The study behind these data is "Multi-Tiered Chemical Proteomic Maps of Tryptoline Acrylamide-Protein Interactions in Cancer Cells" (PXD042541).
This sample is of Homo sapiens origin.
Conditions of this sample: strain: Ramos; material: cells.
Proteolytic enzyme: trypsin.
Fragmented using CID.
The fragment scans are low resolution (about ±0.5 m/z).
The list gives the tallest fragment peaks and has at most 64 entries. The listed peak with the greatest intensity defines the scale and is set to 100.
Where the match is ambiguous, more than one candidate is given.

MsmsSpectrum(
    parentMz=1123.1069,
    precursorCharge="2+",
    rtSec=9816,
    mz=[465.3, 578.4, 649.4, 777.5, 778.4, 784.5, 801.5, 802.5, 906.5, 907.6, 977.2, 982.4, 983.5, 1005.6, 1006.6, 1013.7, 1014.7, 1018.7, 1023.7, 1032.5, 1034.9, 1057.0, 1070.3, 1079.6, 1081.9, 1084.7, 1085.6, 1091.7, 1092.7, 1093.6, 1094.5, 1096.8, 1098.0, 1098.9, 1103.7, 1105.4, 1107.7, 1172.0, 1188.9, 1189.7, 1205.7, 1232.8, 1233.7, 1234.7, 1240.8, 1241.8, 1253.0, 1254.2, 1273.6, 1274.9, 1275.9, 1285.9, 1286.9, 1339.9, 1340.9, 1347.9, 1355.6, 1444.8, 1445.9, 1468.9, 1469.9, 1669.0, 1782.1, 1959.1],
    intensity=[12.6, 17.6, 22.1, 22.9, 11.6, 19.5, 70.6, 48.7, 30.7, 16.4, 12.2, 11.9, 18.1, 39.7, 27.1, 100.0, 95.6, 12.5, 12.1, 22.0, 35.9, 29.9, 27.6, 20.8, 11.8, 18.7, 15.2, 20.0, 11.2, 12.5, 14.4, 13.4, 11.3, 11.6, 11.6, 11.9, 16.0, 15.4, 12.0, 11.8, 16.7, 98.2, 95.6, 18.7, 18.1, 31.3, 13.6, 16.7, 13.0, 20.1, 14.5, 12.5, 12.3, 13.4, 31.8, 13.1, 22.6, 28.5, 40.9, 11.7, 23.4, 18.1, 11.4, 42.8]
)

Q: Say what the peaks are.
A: y6 801.5, y8 1013.7, y10 1240.8, y11 1339.9, y12 1468.9, b1 465.3, b2 578.4, b3 649.4, b4 777.5, b5 906.5, b6 1005.6, b8 1232.8, b10 1444.8, y6-NH3 784.5, a7 1091.7, b4 isotope 778.4, b5 isotope 907.6, b6 isotope 1006.6, b8 isotope 1233.7

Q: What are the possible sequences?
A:
1) [TMTpro]-C[Carbamidomethyl]LAQEVNIPDWIVDLR - 99%

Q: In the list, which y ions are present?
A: y6, y8, y10, y11 and y12.

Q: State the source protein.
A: Ribosomal biogenesis protein LAS1L (LAS1L, Q9Y4W2), residues 140 to 155.

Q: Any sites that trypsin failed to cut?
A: None.

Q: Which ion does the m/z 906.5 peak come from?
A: m/z 906.5 is identified as b5, representing the first 5 residues (CLAQE), charge 1+.